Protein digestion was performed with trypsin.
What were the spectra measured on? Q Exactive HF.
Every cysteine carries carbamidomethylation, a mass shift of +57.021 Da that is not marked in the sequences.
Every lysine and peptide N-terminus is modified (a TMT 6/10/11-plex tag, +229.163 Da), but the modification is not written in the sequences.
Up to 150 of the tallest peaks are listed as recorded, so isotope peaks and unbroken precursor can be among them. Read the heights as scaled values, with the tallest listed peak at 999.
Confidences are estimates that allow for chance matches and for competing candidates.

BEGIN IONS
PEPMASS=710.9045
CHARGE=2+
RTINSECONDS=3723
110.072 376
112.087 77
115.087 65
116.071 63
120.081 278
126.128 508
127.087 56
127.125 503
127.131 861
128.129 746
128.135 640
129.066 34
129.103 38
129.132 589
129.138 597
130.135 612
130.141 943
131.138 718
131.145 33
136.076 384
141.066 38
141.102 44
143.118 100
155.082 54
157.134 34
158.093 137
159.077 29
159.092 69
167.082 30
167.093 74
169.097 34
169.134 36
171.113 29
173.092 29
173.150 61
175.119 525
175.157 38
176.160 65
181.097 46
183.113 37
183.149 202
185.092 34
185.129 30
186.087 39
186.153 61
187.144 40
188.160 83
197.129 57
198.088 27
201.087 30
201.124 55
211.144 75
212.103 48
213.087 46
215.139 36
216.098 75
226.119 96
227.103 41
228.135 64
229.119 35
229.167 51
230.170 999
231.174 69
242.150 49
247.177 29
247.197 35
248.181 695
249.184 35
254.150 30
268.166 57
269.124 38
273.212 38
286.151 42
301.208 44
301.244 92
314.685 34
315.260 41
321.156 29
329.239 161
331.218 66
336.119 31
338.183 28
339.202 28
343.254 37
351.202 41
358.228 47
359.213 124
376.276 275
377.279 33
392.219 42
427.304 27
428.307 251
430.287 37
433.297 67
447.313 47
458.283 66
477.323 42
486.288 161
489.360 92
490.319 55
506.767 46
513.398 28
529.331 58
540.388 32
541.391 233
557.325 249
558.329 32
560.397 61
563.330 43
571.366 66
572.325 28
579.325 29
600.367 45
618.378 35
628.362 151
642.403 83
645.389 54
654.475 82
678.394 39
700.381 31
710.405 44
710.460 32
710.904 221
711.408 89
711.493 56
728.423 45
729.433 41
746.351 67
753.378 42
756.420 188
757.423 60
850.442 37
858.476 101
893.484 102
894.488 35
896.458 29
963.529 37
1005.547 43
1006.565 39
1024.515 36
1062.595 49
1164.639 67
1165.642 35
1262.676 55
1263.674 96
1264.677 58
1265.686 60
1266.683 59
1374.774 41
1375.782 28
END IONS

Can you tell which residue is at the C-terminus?
R, that is, arginine.

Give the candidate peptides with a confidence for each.
EVLASEFLQR [99%]

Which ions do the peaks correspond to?
ion	m/z
R-NH3 immonium	112.087
F immonium	120.081
tag reporter	126.128
tag reporter	127.125
tag reporter	127.131
tag reporter	128.129
tag reporter	128.135
tag reporter	129.132
tag reporter	129.138
tag reporter	130.135
tag reporter	130.141
tag reporter	131.138
tag reporter	131.145
y1-NH3	158.093
y1	175.119
tag ion	230.170
tag ion 13C	231.174
y2-NH3	286.151
a1	331.218
b1	359.213
a2	430.287
b2	458.283
y4	563.330
b3	571.366
b4	642.403
precursor(2+)	710.904
precursor(2+) 13C	711.408
y7	850.442
b6	858.476
y8	963.529
b7	1005.547
y9	1062.595
Probable co-eluting peptide: AGQAAQPLGTISQVQLYR (3+), giving y2 338.183, b2 358.228, b3 486.288, b4 557.325, y4 579.325, b5 628.362, y5 678.394, b6 756.420, y7 893.484, y8 1006.565, y10 1164.639, y12 1374.774